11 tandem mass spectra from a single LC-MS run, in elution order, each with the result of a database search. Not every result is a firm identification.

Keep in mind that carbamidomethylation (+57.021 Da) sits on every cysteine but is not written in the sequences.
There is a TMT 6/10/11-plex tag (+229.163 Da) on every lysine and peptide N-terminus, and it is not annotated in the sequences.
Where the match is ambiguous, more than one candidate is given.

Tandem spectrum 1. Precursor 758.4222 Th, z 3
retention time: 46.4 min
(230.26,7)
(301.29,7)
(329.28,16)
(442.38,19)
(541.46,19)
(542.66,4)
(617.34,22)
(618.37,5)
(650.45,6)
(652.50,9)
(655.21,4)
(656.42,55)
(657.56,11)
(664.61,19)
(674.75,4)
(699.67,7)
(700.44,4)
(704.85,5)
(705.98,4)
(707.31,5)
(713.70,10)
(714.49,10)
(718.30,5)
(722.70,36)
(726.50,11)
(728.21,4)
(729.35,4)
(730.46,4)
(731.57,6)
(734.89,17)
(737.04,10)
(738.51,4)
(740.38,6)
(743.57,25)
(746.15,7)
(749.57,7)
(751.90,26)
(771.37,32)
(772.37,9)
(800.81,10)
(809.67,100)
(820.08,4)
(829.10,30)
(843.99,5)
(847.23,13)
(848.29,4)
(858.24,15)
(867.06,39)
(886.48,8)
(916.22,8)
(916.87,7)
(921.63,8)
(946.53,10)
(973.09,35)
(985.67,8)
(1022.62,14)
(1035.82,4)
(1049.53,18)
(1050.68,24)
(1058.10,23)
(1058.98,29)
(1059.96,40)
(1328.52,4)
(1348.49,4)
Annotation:
- 617.34: y5
- 946.53: y8 +VTE
- 652.50: y9(2+) +K
- 751.90: y11(2+) +AQ
- 809.67: y12(2+) +D
- 867.06: y13(2+) +N(deam)
- 973.09: y15(2+) +LV
- 329.28: b1 +V
- 442.38: b2 +L
- 541.46: b3 +V
- 656.42: b4 +N(deam)
- 771.37: b5 +D
- 664.61: b8(2+) +AQK
- 829.10: b11(2+) +VTE
- 921.63: b13(2+) +GQ
- 985.67: b14(2+) +Q
- 729.35: y6-NH3
- 820.08: b11-H2O(2+)
- 301.29: a1
- 618.37: y5 iso1
- 657.56: b4 iso1
- 772.37: b5 iso1
Proposed sequence: VLVN(deam)DAQKVTEGQQER (prob. 0.99)
Molecular formula: C91[13C]8H167N25[15N]2O33 | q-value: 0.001 | Measured neutral mass: 2272.245 Da | Residues whose order the peaks leave open: A6-Q7, V9-E11, G12-Q13, E15-R16

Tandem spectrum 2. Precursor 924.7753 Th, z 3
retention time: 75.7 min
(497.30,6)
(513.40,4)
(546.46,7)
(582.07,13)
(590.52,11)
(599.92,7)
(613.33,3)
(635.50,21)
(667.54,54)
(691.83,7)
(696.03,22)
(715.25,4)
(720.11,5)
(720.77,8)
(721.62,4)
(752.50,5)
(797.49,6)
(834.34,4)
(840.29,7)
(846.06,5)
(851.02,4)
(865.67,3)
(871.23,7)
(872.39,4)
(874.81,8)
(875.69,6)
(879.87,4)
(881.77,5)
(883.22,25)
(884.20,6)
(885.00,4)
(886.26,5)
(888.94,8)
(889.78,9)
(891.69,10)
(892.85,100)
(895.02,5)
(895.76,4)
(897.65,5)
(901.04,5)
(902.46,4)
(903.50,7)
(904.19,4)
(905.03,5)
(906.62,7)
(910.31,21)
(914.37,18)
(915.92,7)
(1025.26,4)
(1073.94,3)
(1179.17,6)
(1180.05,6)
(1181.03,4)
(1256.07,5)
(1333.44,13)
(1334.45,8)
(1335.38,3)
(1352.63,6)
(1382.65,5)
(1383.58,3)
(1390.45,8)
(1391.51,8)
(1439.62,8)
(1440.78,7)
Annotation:
- 1025.26: y9
- 1333.44: y13
- 667.54: y13(2+)
- 1390.45: y14 +G
- 696.03: y14(2+)
- 635.50: b9(2+)
- 1382.65: b10 +L
- 1439.62: b11 +G
- 720.77: b11(2+)
- 797.49: b13(2+) +PG
- 846.06: b14(2+) +P
- 1256.07: b22(2+)
- 910.31: y8-H2O
- 914.37: b16-NH3(2+) or b16-H2O(2+)
- 1334.45: y13 iso1
- 1383.58: b10 iso1
- 1391.51: y14 iso1
- 1440.78: b11 iso1
Proposed sequence: TH(ox)CLALQEALGPGPGPTGDDDYSR (prob. 0.35)
Measured neutral mass: 2771.304 Da

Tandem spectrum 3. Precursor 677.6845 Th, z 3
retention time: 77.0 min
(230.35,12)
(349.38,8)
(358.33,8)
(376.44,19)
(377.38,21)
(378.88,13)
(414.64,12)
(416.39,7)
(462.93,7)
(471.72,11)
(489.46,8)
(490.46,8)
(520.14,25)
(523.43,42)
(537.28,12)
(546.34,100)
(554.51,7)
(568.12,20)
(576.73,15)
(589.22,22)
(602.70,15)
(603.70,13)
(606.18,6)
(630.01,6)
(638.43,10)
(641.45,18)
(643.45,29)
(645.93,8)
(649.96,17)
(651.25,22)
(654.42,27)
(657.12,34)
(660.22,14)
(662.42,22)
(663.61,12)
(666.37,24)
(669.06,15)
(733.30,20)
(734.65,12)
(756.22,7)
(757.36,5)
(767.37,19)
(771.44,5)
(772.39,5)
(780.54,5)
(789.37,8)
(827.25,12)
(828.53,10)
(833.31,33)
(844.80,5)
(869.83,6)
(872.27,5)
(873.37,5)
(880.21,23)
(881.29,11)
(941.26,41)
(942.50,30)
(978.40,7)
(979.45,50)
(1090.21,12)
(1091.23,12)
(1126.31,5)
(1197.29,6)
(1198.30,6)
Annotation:
- 490.46: y4
- 662.42: y6 +N(deam)G
- 733.30: y7 +A
- 880.21: y8 +M(ox)
- 602.70: y11(2+) +NPL
- 638.43: y12(2+) +A
- 416.39: b2 +VS
- 641.45: b4 +PQ
- 756.22: b5 +D
- 827.25: b6 +A
- 941.26: b7 +N
- 520.14: b8(2+) +P
- 576.73: b9(2+) +L
- 649.96: b10(2+) +M(ox)
- 771.44: b13(2+) +AN(deam)G
- 663.61: y6 iso1
- 881.29: y8 iso1
Proposed sequence: VSPQDANPLM(ox)AN(deam)GTLTR (prob. 0.90)
Molecular formula: C82[13C]4H144N23[15N]O30S | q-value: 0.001 | Measured neutral mass: 2030.032 Da | Residues whose order the peaks leave open: V1-S2, P3-Q4, N12-G13, T14-R17

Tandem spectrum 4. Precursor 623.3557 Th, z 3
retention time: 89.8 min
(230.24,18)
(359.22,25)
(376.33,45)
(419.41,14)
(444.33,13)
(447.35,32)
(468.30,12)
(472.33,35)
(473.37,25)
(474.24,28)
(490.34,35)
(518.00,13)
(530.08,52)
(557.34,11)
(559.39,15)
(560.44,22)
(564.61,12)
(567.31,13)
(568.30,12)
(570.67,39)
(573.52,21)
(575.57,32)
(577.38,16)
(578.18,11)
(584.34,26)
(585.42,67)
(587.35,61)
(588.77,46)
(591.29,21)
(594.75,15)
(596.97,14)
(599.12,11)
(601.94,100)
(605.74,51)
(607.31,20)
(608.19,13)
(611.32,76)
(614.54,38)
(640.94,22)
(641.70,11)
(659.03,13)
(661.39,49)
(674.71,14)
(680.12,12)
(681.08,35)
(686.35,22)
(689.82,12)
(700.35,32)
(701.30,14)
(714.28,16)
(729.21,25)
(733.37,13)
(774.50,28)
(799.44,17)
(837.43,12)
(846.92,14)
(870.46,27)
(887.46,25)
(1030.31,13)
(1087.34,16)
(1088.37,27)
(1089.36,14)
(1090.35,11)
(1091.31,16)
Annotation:
- 474.24: y4
- 587.35: y5 +I
- 700.35: y6 +L
- 837.43: y7 +H
- 419.41: y7(2+)
- 577.38: y10(2+) +TQS
- 585.42: b3 +ILE
- 714.28: b4 +E
- 584.34: b8(2+)
- 640.94: b9(2+) +L
- 733.37: b11(2+) +IA
- 846.92: b13(2+) +VE
- 567.31: b3-H2O
- 557.34: a3
- 701.30: y6 iso1
Proposed sequence: ILEETQSHLIAVER isolated at M+1 (prob. 0.99)
Molecular formula: C79[13C]4H140N21[15N]O26 | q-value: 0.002 | Measured neutral mass: 1867.045 Da (M+1 peak) | Residues whose order the peaks leave open: I1-E3, T5-S7, V12-E13

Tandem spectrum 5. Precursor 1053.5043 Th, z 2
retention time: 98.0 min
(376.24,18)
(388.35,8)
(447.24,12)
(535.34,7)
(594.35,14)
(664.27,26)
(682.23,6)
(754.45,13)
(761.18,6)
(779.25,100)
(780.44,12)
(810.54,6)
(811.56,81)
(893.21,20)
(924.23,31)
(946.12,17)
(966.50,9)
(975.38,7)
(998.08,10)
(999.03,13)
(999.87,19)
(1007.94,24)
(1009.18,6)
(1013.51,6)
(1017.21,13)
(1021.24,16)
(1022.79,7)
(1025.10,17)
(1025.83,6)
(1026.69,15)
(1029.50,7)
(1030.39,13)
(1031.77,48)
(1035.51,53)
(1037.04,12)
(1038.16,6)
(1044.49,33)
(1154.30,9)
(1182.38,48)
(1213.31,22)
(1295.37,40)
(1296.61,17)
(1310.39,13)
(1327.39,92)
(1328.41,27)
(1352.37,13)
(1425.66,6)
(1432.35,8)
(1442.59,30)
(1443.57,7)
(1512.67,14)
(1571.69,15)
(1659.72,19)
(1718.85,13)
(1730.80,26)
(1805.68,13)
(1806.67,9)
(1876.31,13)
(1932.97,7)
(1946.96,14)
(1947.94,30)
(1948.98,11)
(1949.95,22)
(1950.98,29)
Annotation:
- 376.24: y1 +K
- 447.24: y2 +A
- 594.35: y3 +F
- 754.45: y4 +C
- 811.56: y5 +G
- 924.23: y6 +I
- 1213.31: y8 +CE
- 1327.39: y9 +N
- 1442.59: y10 +N(deam)
- 1571.69: y11 +E
- 1718.85: y12 +F
- 1805.68: y13 +S
- 388.35: b2 +AS
- 535.34: b3 +F
- 664.27: b4 +E
- 779.25: b5 +N(deam)
- 893.21: b6 +N
- 1182.38: b8 +CE
- 1295.37: b9 +I
- 1352.37: b10 +G
- 1512.67: b11 +C
- 1659.72: b12 +F
- 1730.80: b13 +A
- 1425.66: y10-NH3
- 761.18: b5-H2O
- 1154.30: a8
- 1035.51: b7-H2O or y7-H2O
- 1044.49: precursor-H2O(2+)
- 780.44: b5 iso1
- 1328.41: y9 iso1
- 1443.57: y10 iso1
- 1806.67: y13 iso1
Proposed sequence: ASFEN(deam)NCEIGCFAK (prob. 0.90); or ASFENN(deam)CEIGCFAK (prob. 0.10)
Molecular formula: C85[13C]8H142N20[15N]2O29S2 | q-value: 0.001 | Measured neutral mass: 2104.994 Da | Residues whose order the peaks leave open: C7-E8

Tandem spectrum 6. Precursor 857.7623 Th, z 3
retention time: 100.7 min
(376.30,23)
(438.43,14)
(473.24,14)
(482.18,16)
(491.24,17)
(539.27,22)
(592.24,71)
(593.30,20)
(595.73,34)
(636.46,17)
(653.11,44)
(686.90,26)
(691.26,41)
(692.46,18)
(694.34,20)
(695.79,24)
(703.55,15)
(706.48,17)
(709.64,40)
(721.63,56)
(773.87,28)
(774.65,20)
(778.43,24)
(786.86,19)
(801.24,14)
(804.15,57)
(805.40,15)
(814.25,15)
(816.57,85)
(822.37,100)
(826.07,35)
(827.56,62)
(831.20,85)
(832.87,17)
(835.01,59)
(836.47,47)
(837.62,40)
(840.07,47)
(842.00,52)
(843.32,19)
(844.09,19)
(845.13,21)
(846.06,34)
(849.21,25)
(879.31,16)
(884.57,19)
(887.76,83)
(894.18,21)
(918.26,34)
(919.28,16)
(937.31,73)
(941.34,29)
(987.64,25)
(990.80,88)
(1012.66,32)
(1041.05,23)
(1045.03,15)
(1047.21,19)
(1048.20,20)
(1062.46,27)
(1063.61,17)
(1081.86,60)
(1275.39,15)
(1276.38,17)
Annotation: -
Proposed sequence: unassigned
Measured neutral mass: 2570.265 Da

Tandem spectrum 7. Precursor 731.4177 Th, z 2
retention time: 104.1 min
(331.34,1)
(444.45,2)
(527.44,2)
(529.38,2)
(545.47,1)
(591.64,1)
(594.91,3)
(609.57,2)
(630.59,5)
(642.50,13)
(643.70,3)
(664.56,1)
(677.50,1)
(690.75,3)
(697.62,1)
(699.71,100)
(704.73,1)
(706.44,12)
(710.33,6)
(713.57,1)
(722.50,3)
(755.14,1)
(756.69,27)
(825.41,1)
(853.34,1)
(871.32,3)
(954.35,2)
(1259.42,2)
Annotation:
- 756.69: y8
- 706.44: b4
- 722.50: precursor-H2O(2+)
Proposed sequence: TLM(ox)N(deam)LGGLAVAR (prob. 0.99)
Molecular formula: C60[13C]4H113N16[15N]O19S | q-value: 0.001 | Measured neutral mass: 1460.821 Da | Residues whose order the peaks leave open: T1-N4, L5-R12

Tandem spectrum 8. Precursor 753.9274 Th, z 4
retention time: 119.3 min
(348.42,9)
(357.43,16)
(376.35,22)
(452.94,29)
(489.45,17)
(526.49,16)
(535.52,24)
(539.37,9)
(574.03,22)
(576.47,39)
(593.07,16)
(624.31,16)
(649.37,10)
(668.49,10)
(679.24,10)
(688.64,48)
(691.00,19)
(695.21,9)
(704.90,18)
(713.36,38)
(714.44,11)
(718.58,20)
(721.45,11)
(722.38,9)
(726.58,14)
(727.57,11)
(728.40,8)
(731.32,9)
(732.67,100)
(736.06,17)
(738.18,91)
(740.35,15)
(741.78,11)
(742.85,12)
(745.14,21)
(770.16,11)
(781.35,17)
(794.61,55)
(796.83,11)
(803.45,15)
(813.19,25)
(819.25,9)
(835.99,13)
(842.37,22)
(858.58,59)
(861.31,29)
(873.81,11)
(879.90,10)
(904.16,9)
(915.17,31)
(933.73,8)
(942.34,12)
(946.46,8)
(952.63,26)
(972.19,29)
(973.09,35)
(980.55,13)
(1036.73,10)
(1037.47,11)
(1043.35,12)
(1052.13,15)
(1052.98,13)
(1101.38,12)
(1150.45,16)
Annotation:
- 376.35: y1 +K
- 489.45: y2 +L
- 576.47: y3 +S
- 535.52: y7(2+)
- 593.07: y8(2+) +N(deam)
- 770.16: y11(2+) +IQL
- 452.94: b4(2+)
- 574.03: b6(2+) +LE
- 688.64: b8(2+) +TQ
- 738.18: b9(2+) +V
- 794.61: b10(2+) +I
- 858.58: b11(2+) +Q
- 915.17: b12(2+) +L
- 1037.47: b14(2+) +N(deam)E
- 1101.38: b15(2+) +Q
- 713.36: y4 or y10(2+)
Proposed sequence: SDKDLETQVIQLN(deam)EQVHSLK (prob. 0.65); or SDKDLETQVIQLNEQ(deam)VHSLK (prob. 0.30)
Measured neutral mass: 3011.680 Da

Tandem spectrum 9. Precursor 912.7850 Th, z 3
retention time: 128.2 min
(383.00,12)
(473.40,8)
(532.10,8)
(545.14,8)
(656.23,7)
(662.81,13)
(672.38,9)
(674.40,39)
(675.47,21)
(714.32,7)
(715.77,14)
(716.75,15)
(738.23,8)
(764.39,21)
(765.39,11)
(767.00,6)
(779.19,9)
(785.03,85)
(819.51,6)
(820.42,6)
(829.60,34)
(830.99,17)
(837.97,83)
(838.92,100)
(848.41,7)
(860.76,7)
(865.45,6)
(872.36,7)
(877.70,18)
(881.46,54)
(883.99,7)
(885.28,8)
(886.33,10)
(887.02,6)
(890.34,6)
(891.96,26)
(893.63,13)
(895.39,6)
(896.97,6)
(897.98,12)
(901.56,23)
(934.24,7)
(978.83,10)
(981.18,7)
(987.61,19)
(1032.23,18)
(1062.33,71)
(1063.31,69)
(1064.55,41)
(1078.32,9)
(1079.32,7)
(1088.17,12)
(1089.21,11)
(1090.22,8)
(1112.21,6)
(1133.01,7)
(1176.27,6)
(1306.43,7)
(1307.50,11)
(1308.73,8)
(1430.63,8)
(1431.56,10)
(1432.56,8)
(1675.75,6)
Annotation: -
Proposed sequence: none found
Measured neutral mass: 2735.333 Da

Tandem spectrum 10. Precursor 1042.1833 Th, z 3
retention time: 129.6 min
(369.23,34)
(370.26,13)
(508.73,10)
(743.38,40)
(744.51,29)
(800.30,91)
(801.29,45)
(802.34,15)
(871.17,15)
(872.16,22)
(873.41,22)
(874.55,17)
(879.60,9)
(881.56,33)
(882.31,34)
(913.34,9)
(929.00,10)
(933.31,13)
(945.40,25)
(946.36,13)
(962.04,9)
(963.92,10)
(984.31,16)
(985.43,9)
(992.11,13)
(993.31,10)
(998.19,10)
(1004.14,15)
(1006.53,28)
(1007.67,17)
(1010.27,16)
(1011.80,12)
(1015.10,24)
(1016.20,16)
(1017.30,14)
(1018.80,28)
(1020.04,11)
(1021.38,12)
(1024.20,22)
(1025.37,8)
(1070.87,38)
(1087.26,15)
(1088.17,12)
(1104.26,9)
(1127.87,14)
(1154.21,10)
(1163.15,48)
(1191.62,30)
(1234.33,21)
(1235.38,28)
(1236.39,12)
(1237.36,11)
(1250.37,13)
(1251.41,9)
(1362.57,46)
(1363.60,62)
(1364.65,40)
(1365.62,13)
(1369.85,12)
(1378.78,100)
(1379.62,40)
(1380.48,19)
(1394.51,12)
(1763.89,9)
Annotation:
- 369.23: y3 +PPR
- 743.38: y7
- 800.30: y8 +G
- 871.17: y9 +A
- 984.31: y10 +L
- 881.56: y16(2+)
- 945.40: y17(2+) +Q
- 1018.80: y18(2+) +F
- 1235.38: b9
- 1363.60: b10 +Q
- 933.31: b14(2+)
- 1070.87: b16(2+) +QM(ox)
- 1127.87: b17(2+) +L
- 1163.15: b18(2+) +A
- 1191.62: b19(2+) +G
- 1378.78: b23(2+)
- 1154.21: b18-H2O(2+)
- 1369.85: b23-H2O(2+)
- 801.29: y8 iso1
- 985.43: y10 iso1
- 1236.39: b9 iso1
- 1364.65: b10 iso1
Proposed sequence: MLQTQN(deam)AAFQPNQYQM(ox)LAGPGGYPPR (prob. 0.50); or MLQTQ(deam)NAAFQPNQYQM(ox)LAGPGGYPPR (prob. 0.10); or MLQ(deam)TQNAAFQPNQYQM(ox)LAGPGGYPPR (prob. 0.10); or MLQTQNAAFQPN(deam)QYQM(ox)LAGPGGYPPR (prob. 0.05)
Measured neutral mass: 3123.528 Da

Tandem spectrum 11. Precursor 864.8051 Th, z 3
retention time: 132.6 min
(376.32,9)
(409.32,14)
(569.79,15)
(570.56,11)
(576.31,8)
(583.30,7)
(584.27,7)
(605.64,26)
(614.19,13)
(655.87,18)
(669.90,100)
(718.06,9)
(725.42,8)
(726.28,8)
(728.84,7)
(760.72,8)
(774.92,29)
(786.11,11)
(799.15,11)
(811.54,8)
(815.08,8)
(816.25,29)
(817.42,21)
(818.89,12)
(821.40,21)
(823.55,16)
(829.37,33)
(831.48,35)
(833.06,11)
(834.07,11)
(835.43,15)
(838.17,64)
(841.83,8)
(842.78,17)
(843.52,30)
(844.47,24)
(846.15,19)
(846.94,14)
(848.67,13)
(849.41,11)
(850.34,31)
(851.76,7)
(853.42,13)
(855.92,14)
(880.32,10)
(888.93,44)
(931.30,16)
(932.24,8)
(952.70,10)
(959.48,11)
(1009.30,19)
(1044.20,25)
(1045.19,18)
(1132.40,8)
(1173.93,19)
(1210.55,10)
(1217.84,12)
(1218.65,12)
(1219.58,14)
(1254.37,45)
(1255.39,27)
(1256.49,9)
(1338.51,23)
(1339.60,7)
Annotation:
- 816.25: y7
- 931.30: y8 +D
- 1044.20: y9 +I
- 1254.37: y11 +PI
- 1132.40: y21(2+)
- 726.28: b5
- 1210.55: b10
- 605.64: b10(2+)
- 1338.51: b11 +Q
- 669.90: b11(2+)
- 774.92: b13(2+) +PI
- 831.48: b14(2+) +I
- 888.93: b15(2+) +D
- 952.70: b16(2+) +Q
- 1009.30: b17(2+) +L
- 1173.93: b20(2+) +AEE
- 932.24: y8 iso1
- 1255.39: y11 iso1
- 1339.60: b11 iso1
Proposed sequence: VGRPSN(deam)IGQAQPIIDQLAEEAR (prob. 0.65); or VGRPSNIGQAQ(deam)PIIDQLAEEAR (prob. 0.15); or VGRPSNIGQ(deam)AQPIIDQLAEEAR (prob. 0.15)
Measured neutral mass: 2591.393 Da

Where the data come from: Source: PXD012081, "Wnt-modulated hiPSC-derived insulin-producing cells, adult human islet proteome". In terms of species, the sample is from Homo sapiens. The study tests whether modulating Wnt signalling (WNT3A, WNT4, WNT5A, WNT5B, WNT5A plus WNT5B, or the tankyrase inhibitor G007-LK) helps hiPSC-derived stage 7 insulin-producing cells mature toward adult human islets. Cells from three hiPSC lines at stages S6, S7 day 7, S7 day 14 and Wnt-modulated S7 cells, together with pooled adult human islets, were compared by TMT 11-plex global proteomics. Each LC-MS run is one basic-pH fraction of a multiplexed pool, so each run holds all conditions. Cells and islets lysed, FASP digestion, TMT 11-plex labelling, offline basic pH reversed-phase fractionation into 12 fractions; nanoLC (Accucore C18, 2.5 h gradient) on Orbitrap Fusion with multi-notch SPS-MS3 quantification. Sample conditions: run type: fraction series; material: hiPSC-derived pancreatic endocrine cells and adult pancreatic islets (mixed in TMT pool); extract: basic pH reversed-phase peptide fraction. The protein sample was treated with trypsin for digestion. Note that the data were acquired on Orbitrap Fusion with CID fragmentation. Low-resolution MS/MS; allow 0.5 m/z on fragment masses.